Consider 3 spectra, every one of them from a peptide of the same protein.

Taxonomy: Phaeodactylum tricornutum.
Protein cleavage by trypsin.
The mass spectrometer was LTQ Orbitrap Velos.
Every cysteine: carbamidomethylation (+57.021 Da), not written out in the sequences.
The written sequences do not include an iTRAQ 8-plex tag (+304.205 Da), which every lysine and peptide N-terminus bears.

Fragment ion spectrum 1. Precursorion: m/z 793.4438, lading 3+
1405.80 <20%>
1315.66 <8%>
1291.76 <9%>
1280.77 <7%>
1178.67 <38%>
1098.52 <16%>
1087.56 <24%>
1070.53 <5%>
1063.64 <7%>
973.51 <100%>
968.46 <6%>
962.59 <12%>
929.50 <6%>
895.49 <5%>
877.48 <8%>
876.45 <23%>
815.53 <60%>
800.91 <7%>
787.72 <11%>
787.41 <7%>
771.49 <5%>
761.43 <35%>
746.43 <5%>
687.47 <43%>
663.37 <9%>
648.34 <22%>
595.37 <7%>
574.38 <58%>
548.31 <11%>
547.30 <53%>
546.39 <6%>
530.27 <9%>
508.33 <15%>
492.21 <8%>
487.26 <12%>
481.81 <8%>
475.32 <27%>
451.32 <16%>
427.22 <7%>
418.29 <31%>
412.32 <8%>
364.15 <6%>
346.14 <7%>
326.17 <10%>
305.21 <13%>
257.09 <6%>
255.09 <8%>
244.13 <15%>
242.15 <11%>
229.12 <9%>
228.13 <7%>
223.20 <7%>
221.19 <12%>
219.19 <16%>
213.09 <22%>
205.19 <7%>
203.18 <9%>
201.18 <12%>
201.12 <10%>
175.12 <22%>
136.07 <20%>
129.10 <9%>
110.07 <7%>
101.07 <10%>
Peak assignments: y1 (175.12); y4 (547.30); y5 (648.34); y6 (761.43); y7 (876.45); y8 (973.51); y8++ (487.26); y9 (1087.56); y11 (1315.66); b1 (418.29); b2 (475.32); b3 (574.38); b4 (687.47); b5 (815.53); b6 (962.59); b7 (1063.64); b8 (1178.67); b9 (1291.76); b10 (1405.80); y4-NH3 (530.27); y9-NH3 (1070.53); a3 (546.39); internal-DL-CO (201.12); internal-PD (213.09); internal-LN (228.13); internal-DL (229.12); internal-IQ (242.15); internal-PDL (326.17); internal-FTD (364.15); internal-PDLT (427.22); imm(Q) (101.07); tag ion (305.21)
Interpretation: LGVIQFTDLNPDLTPFQR
Confidence in the match: almost certain, 99%
Other possibilities: none

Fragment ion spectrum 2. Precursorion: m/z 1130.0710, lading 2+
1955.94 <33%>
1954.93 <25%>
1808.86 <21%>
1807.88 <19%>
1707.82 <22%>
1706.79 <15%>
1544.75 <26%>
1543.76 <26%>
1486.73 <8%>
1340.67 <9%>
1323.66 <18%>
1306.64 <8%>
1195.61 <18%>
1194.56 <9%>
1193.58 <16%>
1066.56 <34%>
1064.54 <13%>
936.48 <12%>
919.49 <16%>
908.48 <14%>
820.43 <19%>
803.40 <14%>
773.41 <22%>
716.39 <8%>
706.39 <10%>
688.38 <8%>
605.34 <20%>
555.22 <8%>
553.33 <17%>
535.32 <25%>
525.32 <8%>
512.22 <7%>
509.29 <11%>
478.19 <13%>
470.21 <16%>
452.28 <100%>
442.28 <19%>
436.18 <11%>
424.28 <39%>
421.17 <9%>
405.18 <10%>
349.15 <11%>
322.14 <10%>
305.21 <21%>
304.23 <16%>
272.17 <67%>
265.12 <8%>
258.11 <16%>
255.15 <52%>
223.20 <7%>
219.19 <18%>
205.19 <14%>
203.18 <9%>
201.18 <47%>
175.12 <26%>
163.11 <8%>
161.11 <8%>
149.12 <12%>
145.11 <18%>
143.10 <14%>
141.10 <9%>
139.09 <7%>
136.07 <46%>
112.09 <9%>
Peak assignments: y1 (175.12); y2 (272.17); y4 (442.28); y5 (605.34); y6 (706.39); y7 (820.43); y8 (919.49); y9 (1066.56); y10 (1195.61); y11 (1323.66); y12 (1486.73); y13 (1543.76); y14 (1706.79); y15 (1807.88); b1 (452.28); b2 (553.33); b3 (716.39); b4 (773.41); b5 (936.48); b6 (1064.54); b7 (1193.58); b8 (1340.67); y2-NH3 (255.15); y6-H2O (688.38); y7-NH3 (803.40); y11-NH3 (1306.64); b2-H2O (535.32); a1 (424.28); a2 (525.32); a5 (908.48); internal-QE (258.11); internal-TY (265.12); internal-TYG (322.14); internal-GYQ (349.15); internal-QEF (405.18); internal-YQE (421.17); internal-NTYG (436.18); internal-GYQE (478.19); internal-YGYQ (512.22); imm(R-NH3) (112.09); imm(Y) (136.07); y13 M+1 (1544.75)
Interpretation: FTYGYQEFVNTYGIPR
Confidence in the match: almost certain, 99%
Other possibilities: none

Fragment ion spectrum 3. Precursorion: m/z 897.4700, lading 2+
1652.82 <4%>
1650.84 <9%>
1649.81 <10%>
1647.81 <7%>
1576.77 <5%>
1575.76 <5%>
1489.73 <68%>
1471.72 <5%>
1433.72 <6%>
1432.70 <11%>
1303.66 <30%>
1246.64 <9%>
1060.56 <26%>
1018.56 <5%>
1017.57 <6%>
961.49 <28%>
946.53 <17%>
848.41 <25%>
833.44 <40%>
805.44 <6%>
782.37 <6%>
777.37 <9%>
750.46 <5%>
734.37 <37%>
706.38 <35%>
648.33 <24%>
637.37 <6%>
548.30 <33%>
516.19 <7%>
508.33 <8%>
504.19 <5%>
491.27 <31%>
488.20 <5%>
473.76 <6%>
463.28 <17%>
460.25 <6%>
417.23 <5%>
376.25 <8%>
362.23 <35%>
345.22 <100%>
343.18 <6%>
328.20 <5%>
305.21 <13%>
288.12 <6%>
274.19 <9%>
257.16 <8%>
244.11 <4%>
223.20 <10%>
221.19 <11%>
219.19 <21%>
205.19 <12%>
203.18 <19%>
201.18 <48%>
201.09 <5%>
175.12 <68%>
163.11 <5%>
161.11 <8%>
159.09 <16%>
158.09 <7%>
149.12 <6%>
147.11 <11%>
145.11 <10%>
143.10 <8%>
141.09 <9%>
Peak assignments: y1 (175.12); y2 (274.19); y3 (345.22); y4 (460.25); y6 (648.33); y7 (777.37); y8 (848.41); y9 (961.49); y10 (1060.56); y11 (1246.64); y12 (1303.66); y13 (1432.70); b1 (362.23); b2 (491.27); b3 (548.30); b4 (734.37); b5 (833.44); b6 (946.53); b7 (1017.57); y1-NH3 (158.09); y2-NH3 (257.16); y3-NH3 (328.20); a2 (463.28); a4 (706.38); internal-AE (201.09); internal-GW (244.11); internal-AES (288.12); imm(W) (159.09); tag ion (305.21)
Interpretation: GEGWVIAESTDAVR
Confidence in the match: almost certain, 99%
Other possibilities: none

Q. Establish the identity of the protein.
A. V-type proton ATPase subunit a (PHATRDRAFT_28794, B7G3I2).

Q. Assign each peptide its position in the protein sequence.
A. LGVIQFTDLNPDLTPFQR (32-49), GEGWVIAESTDAVR (323-336), FTYGYQEFVNTYGIPR (373-388).

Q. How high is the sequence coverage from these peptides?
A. 48/818 residues (6%).